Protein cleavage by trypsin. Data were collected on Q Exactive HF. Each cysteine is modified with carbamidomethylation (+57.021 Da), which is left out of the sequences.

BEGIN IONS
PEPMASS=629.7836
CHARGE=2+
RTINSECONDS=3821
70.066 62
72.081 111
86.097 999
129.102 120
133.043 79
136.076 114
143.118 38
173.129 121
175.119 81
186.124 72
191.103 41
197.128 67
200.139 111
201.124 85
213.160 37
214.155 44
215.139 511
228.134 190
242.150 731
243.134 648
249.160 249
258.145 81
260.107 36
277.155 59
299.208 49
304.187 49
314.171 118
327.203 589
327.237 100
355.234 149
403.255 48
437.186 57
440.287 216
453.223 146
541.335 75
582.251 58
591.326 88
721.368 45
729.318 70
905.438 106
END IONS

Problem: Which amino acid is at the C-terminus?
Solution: It is arginine (R).

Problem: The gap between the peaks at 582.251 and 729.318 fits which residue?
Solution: Gap 147.067: phenylalanine (F), residue mass 147.068.

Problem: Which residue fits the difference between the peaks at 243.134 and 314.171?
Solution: Spacing 71.037 -> alanine (A), residue mass 71.037.

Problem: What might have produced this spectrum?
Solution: LEASEFDEYR [0.99]

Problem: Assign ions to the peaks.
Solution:
86.097	immonium L/I
136.076	immonium Y
175.119	y1
215.139	a2
243.134	b2
314.171	b3
582.251	y4
729.318	y5